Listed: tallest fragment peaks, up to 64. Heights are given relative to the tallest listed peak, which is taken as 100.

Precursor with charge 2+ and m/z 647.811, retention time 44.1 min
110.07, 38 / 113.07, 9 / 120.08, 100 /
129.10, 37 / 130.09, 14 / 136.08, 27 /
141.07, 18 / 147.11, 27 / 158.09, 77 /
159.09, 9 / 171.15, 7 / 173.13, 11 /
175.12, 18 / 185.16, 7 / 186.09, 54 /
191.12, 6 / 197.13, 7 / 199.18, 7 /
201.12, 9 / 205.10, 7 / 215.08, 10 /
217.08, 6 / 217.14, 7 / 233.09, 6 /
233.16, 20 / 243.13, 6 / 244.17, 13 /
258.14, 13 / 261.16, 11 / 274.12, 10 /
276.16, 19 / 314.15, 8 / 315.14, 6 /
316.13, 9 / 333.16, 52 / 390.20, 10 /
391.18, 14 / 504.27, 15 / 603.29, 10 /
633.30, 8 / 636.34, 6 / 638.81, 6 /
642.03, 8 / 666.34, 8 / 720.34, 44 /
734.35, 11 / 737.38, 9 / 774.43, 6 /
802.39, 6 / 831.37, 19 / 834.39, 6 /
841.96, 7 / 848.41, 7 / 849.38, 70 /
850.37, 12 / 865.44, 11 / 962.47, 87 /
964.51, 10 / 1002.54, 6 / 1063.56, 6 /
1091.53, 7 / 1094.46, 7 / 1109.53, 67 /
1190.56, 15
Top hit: NAFLESELDEK (confidence 0.99)
Mods: none; Backbone bonds with an ion: 9 of 10; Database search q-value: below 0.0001; Observed mass: 1293.607 Da
Ions assigned: [(120.08, "imm. F"), (129.10, "y1-H2O"), (130.09, "y1-NH3"), (147.11, "y1"), (158.09, "a2"), (186.09, "b2"), (217.08, "internal-ES"), (233.16, "internal-FL-CO"), (243.13, "internal-LE"), (258.14, "y2-H2O"), (261.16, "internal-FL"), (276.16, "y2"), (315.14, "b3-H2O"), (316.13, "b3-NH3"), (333.16, "b3"), (391.18, "y3"), (504.27, "y4"), (633.30, "y5"), (638.81, "precursor-H2O^2"), (720.34, "y6"), (831.37, "y7-H2O"), (849.38, "y7"), (962.47, "y8"), (1091.53, "y9-H2O"), (1109.53, "y9")]

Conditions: Species in the dataset: Homo sapiens and Mus musculus. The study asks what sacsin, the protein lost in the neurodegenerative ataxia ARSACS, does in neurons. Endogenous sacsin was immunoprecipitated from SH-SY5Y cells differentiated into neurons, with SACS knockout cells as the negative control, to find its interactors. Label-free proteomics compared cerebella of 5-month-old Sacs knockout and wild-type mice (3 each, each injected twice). Sample details: strain: C57BL/6; material: cerebellum; genotype: Sacs knockout; extract: whole tissue lysate (8 M urea); method: Orbitrap Exploris 480. Proteins were digested with trypsin. Fragmented by HCD.